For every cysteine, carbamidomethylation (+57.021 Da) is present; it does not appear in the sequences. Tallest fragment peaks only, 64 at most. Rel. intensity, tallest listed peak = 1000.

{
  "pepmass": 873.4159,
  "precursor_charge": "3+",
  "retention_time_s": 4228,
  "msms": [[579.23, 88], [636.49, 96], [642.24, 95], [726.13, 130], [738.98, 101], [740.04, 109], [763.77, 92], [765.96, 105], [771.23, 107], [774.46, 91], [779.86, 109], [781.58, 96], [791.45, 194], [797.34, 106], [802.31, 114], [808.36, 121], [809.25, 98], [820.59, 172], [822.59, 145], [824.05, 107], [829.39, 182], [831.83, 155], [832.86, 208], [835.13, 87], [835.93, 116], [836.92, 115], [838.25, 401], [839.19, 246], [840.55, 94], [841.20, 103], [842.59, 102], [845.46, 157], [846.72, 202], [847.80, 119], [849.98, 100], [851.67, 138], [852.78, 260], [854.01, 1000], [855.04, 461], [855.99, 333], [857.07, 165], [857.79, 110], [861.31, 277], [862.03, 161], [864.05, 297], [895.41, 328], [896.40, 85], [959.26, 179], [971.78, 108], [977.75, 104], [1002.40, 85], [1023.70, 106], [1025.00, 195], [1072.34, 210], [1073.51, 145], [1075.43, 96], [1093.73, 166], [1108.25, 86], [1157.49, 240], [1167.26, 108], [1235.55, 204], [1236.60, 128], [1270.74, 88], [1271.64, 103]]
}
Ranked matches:
1. LTAFHSEIEELLYSDVENDEHK	highly likely
Theoretical neutral mass: 2617.2184 Da | Precursor mass error: +2.9 ppm | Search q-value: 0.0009 | Precursor neutral mass: 2617.226 Da | Residues the ladder does not order: L1-A3, S6-E10, S14-V16, N18-K22
Identified fragments: y5 = 642.24; y6 = 771.23; y17^2+ = 1025.00; y9 = 1072.34; y9 isotope = 1073.51; y18^2+ = 1093.73; b10 = 1157.49; y19^2+ = 1167.26; y10 = 1235.55; b11 = 1270.74

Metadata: The proteins were cleaved with trypsin. Fragmentation technique: CID. Fragment m/z values are accurate only to about 0.5.